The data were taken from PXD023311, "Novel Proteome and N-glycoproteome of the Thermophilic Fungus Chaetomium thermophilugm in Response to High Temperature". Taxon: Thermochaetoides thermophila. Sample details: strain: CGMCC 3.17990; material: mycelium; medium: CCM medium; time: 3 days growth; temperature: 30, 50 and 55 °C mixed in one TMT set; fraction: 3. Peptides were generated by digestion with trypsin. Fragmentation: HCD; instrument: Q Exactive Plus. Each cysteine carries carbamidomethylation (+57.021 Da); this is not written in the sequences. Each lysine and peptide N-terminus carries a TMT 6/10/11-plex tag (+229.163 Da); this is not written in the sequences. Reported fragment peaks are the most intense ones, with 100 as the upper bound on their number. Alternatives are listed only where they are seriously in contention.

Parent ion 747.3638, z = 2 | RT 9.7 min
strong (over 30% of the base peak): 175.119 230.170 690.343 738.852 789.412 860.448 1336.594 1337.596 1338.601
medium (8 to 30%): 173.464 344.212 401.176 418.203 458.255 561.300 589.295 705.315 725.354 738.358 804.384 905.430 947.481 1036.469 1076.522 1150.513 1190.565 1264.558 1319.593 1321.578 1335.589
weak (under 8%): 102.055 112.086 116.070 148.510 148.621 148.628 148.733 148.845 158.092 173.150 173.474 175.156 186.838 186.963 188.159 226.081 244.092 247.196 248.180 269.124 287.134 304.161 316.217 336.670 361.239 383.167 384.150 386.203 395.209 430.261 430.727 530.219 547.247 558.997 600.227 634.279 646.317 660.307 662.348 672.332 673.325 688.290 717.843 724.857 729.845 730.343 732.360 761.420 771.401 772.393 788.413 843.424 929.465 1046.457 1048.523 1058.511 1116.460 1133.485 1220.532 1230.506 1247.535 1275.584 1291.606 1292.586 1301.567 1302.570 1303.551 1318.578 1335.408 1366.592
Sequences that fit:
1) NNMTVASENER (99%)
Elemental formula: C56[13C]4H101N18[15N]O23S | Calculated monoisotopic mass: 1492.7143 Da | From protein: Calponin-homology (CH) domain-containing protein (CTHT_0005040, G0RY14) | Stretches of unproven order: none
Interpreted peaks: y1 175.12, y2 304.16, y3 418.20, y4 547.25, y5 634.28, y6 705.32, y7 804.38, y8 905.43, y9 1036.47, y10 1150.51, b1 344.21, b2 458.26, b3 589.30, b4 690.34, b5 789.41, b6 860.45, b7 947.48, b8 1076.52, b9 1190.57, y1-NH3 158.09, y2-NH3 287.13, y3-NH3 401.18, y4-NH3 530.22, y6-NH3 688.29, y10-NH3 1133.49, b4-H2O 672.33, b5-H2O 771.40, b6-NH3 843.42, b7-H2O 929.47, b8-H2O 1058.51, b10-NH3 1302.57, a1 316.22, a2 430.26, a3 561.30, a4 662.35, a5 761.42, a8 1048.52, precursor-H2O++ 738.36, precursor-NH3++ 738.85, internal EN-H2O 226.08, internal EN 244.09, imm(E) 102.06, imm(R-NH3) 112.09, cleaved tag 230.17